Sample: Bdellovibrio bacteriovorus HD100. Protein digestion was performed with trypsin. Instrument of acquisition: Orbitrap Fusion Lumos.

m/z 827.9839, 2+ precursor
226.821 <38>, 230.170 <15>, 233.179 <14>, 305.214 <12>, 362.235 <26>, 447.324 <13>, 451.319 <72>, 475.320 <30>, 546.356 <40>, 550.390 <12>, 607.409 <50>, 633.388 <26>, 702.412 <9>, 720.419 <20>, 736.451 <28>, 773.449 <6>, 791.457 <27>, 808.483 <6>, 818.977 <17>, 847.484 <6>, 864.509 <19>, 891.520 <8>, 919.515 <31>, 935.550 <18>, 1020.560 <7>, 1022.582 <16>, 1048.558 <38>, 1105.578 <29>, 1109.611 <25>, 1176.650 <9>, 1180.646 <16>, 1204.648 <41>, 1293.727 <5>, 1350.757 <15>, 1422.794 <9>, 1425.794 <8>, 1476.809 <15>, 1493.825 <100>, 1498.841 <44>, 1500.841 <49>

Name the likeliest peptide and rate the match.
(tmtpro)-GLASSAQEGVK(tmtpro)
Conf.: secure, 99%

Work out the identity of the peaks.
y1 = 451.319, y2 = 550.390, y3 = 607.409, y4 = 736.451, y5 = 864.509, y6 = 935.550, y7 = 1022.582, y8 = 1109.611, y9 = 1180.646, y10 = 1293.727, b1 = 362.235, b2 = 475.320, b3 = 546.356, b4 = 633.388, b5 = 720.419, b6 = 791.457, b7 = 919.515, b8 = 1048.558, b9 = 1105.578, b10 = 1204.648, y5-NH3 = 847.484, b5-H2O = 702.412, b6-H2O = 773.449, a2 = 447.324, a7 = 891.520, a8 = 1020.560, a10 = 1176.650, precursor-H2O(2+) = 818.977, intact tag = 305.214

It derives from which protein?
Uncharacterized protein (Bd0076, Q6MRK2), residues 9 to 19.